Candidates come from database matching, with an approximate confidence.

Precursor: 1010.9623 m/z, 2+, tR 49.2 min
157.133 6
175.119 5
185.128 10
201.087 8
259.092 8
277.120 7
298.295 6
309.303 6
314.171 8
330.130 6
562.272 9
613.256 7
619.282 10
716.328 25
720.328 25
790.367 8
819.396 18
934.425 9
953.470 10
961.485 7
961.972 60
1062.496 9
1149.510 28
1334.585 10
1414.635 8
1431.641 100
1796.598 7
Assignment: LAEEFPGQSQDVTGGSQDR - high
Modified residues: none
Monoisotopic mass: 2019.9134 Da
Explained intensity: 73%
Bond coverage: 11 of 18
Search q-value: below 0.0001
From protein: Solute carrier family 38 member 10 (SLC38A10, Q9HBR0)
Taxon: Homo sapiens
Observed mass: 2019.910 Da
Residues whose order the peaks leave open: L1-A2, E4-F5, G7-Q8, G14-D18
Explained peaks: {"y14+": 1431.641, "y11+": 1149.510, "y14++": 716.328, "y7+": 720.328, "y8+": 819.396, "y6+": 619.282, "y13+": 1334.585, "b2+": 185.128, "y10+": 1062.496, "y9+": 934.425, "internal EE": 259.092, "b3+": 314.171, "y14-NH3+": 1414.635, "internal AE": 201.087, "internal PGQSQD": 613.256, "internal EF": 277.120, "a2+": 157.133, "internal AEE": 330.130, "y1+": 175.119}

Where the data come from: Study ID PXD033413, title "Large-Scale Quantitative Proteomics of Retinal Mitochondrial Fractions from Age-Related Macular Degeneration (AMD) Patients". The sample was taken from Homo sapiens. For digestion, trypsin was used. Instrument: Orbitrap Fusion Lumos.